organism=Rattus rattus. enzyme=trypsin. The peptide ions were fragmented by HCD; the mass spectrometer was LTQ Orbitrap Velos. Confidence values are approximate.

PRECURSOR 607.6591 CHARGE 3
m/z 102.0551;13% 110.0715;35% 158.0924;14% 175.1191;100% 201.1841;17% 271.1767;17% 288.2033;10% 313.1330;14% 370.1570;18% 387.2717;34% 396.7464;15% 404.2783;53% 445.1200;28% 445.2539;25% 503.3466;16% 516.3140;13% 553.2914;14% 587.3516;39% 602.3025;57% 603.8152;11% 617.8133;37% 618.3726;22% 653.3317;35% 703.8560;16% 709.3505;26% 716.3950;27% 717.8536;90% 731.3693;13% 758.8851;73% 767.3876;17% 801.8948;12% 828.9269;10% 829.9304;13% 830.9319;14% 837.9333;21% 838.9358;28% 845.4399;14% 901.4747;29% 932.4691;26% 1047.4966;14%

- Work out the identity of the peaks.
  175.12  y1
288.20  y2
387.27  y3
516.31  y4
587.35  y5
716.40  y6
845.44  y7
932.47  y8
1047.50  y9
602.30  y10^2
709.35  y12^2
404.28  b1
503.35  b2
618.37  b3
445.25  b5^2
553.29  b7^2
617.81  b8^2
653.33  b9^2
717.85  b10^2
767.39  b11^2
158.09  y1-17
271.18  y2-17
102.06  Imm-E

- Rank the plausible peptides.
  * [iTRAQ8plex]-VVDRDSEEAEVIR - 0.99